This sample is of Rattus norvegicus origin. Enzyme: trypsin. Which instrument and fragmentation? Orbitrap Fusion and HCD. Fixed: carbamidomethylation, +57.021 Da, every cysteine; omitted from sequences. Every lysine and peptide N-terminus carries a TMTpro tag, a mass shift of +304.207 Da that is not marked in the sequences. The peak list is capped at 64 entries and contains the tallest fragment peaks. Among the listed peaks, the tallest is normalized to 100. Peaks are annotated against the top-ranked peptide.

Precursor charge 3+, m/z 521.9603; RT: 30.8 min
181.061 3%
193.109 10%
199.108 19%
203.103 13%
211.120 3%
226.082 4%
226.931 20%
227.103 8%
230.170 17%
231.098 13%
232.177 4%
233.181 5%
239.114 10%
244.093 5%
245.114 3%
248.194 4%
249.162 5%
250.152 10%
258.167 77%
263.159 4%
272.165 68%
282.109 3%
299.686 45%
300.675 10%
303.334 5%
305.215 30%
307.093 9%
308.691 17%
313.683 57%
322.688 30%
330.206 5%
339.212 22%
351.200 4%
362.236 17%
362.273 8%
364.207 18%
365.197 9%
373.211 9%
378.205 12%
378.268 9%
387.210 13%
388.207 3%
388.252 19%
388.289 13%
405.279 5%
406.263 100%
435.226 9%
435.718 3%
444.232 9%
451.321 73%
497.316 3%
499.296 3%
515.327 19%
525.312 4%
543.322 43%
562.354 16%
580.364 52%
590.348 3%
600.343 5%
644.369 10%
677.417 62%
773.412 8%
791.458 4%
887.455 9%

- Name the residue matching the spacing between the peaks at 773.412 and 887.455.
  Here the gap is 114.043, a match for asparagine (N) with its residue mass of 114.043.

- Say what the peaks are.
  451.321 is y1; 580.364 is y2; 677.417 is y3; 339.212 is y3 2+; 791.458 is y4; 406.263 is b1; 543.322 is b2; 272.165 is b2 2+; 644.369 is b3; 322.688 is b3 2+; 773.412 is b4; 387.210 is b4 2+; 887.455 is b5; 444.232 is b5 2+; 562.354 is y2-H2O; 330.206 is y3-H2O 2+; 525.312 is b2-H2O; 263.159 is b2-H2O 2+; 313.683 is b3-H2O 2+; 378.205 is b4-H2O 2+; 435.226 is b5-H2O 2+; 435.718 is b5-NH3 2+; 378.268 is a1; 515.327 is a2; 199.108 is internal PE-CO; 203.103 is internal TE-CO; 211.120 is internal HT-CO; 226.082 is internal EN-H2O; 227.103 is internal PE; 231.098 is internal TE; 239.114 is internal HT; 244.093 is internal EN; 305.215 is intact tag

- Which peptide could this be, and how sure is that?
  THTENPEK, probability 99%